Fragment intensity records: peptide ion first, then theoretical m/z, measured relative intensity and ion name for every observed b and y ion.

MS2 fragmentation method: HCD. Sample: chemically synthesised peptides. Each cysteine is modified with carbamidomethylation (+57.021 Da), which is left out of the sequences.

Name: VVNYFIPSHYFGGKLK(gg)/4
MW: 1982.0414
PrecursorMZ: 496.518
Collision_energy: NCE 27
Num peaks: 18
199.144 5 b2
313.187 9 b3
416.556 9 y10^3
476.250 14 b4
532.288 14 y8^2
537.277 1 b14^3
559.356 2 y4
575.804 7 y9^2
616.378 7 y5
623.319 14 b5
624.330 100 y10^2
680.872 9 y11^2
754.406 6 y12^2
763.446 10 y6
926.509 9 y7
1063.568 1 y8
1150.600 1 y9
1247.653 1 y10

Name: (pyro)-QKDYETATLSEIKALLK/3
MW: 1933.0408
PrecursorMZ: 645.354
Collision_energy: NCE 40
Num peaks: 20
147.113 100 y1
187.144 40 y3^2
240.134 79 b2
260.197 56 y2
355.161 100 b3
373.281 26 y3
444.318 52 y4
451.289 16 y8^2
507.832 10 y9^2
518.225 36 b4
572.413 62 y5
647.267 30 b5
685.497 47 y6
748.315 27 b6
814.540 18 y7
819.352 20 b7
901.572 87 y8
920.400 14 b8
1014.656 20 y9
1115.703 11 y10

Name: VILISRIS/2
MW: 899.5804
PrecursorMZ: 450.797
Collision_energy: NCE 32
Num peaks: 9
106.050 5 y1
213.160 22 b2
219.134 3 y2
326.244 3 b3
375.235 3 y3
462.267 21 y4
575.351 34 y5
688.435 100 y6
801.519 8 y7

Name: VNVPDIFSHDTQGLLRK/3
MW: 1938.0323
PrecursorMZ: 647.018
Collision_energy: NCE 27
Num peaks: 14
147.113 3 y1
214.119 53 b2
313.187 11 b3
577.817 2 y10^2
586.404 1 y5
651.352 3 y11^2
707.894 6 y12^2
765.407 7 y13^2
813.934 100 y14^2
815.510 2 y7
863.468 16 y15^2
920.489 7 y16^2
930.537 1 y8
1154.628 2 y10

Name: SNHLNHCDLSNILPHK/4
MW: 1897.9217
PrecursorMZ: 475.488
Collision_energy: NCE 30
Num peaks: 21
147.113 12 y1
191.116 5 y3^2
202.082 7 b2
247.658 2 y4^2
284.172 35 y2
339.141 7 b3
361.221 2 y6^2
381.224 100 y3
432.182 2 b7^2
489.696 51 b8^2
494.309 24 y4
546.238 47 b9^2
566.268 10 b5
589.754 29 b10^2
607.393 9 y5
646.775 77 b11^2
703.327 17 b6
721.436 12 y6
978.385 4 b8
1091.469 2 b9
1292.544 2 b11

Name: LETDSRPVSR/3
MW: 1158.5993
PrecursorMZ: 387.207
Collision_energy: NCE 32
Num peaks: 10
175.119 10 y1
229.640 2 y4^2
243.134 7 b2
262.151 2 y2
351.206 100 y6^2
408.720 7 y7^2
458.272 25 y4
459.244 37 y8^2
523.765 36 y9^2
799.394 4 b7

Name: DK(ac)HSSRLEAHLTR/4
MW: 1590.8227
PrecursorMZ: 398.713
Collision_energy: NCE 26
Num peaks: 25
175.119 8 y1
195.129 5 y3^2
263.658 12 y4^2
276.167 22 y2
286.140 11 b2
299.177 16 y5^2
361.540 8 y9^3
389.251 48 y3
390.551 45 y10^3
401.867 9 b10^3
420.240 2 y7^2
423.199 4 b3
436.237 100 y11^3
439.562 6 b11^3
492.939 7 y12^3
498.249 26 b8^2
526.310 2 y4
533.767 19 b9^2
541.807 4 y9^2
585.323 30 y10^2
597.347 2 y5
602.297 7 b10^2
653.852 2 y11^2
658.839 7 b11^2
1066.528 4 b9

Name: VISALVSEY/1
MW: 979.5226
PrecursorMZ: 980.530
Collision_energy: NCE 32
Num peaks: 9
182.081 3 y1
213.160 23 b2
300.192 14 b3
311.124 3 y2
371.229 100 b4
398.156 7 y3
484.313 39 b5
497.224 4 y4
583.381 8 b6